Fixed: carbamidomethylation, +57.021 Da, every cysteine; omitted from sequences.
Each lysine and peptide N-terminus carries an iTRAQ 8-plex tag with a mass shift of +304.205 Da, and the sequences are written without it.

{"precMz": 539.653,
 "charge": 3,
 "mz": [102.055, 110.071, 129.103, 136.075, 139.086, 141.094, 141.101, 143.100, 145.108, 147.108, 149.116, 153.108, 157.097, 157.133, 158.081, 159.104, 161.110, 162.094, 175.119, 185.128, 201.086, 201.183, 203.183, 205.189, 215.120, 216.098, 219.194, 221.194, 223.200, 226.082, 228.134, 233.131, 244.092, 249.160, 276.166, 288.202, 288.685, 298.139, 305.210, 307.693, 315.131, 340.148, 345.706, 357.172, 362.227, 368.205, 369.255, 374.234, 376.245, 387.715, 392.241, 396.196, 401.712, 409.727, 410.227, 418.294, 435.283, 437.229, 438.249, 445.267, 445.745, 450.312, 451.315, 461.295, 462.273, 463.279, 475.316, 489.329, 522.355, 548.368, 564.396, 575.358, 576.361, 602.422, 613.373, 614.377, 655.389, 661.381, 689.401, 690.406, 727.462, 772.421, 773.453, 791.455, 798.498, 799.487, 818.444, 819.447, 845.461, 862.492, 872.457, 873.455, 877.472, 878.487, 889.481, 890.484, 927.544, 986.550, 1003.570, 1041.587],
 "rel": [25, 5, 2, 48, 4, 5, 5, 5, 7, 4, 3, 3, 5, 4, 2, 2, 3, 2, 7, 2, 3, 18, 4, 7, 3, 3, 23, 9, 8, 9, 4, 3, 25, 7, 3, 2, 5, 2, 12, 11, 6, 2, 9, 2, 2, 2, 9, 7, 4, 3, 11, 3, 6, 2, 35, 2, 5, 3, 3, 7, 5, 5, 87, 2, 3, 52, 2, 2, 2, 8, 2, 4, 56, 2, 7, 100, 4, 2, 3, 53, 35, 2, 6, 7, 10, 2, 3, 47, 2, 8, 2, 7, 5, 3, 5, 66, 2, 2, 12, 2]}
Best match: SAINEALYK (firm)
Mods: only the fixed ones | Calculated mass: 1615.9395 Da | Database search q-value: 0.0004 | Organism: Phaeodactylum tricornutum | Residues whose order the peaks leave open: none
Ions assigned:
| m/z | ion |
|---|---|
| 451.315 | y1 |
| 614.377 | y2 |
| 307.693 | y2^2 |
| 727.462 | y3 |
| 798.498 | y4 |
| 927.544 | y5 |
| 1041.587 | y6 |
| 392.241 | b1 |
| 463.279 | b2 |
| 576.361 | b3 |
| 690.406 | b4 |
| 819.447 | b5 |
| 890.484 | b6 |
| 1003.570 | b7 |
| 445.267 | b2-H2O |
| 873.455 | b6-NH3 |
| 986.550 | b7-NH3 |
| 435.283 | a2 |
| 548.368 | a3 |
| 791.455 | a5 |
| 862.492 | a6 |
| 157.133 | internal-AI-CO |
| 185.128 | internal-AI |
| 201.086 | internal-EA |
| 216.098 | internal-NE-CO |
| 226.082 | internal-NE-H2O |
| 228.134 | internal-IN |
| 244.092 | internal-NE |
| 315.131 | internal-NEA |
| 357.172 | internal-INE |
| 102.055 | imm. E |
| 136.075 | imm. Y |
| 305.210 | cleaved tag |

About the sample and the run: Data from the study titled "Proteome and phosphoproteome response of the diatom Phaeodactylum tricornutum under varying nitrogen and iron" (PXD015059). The analysed material came from Phaeodactylum tricornutum. Sample details: material: cells. The digesting enzyme was trypsin. Mass spectrometer used: LTQ Orbitrap Velos.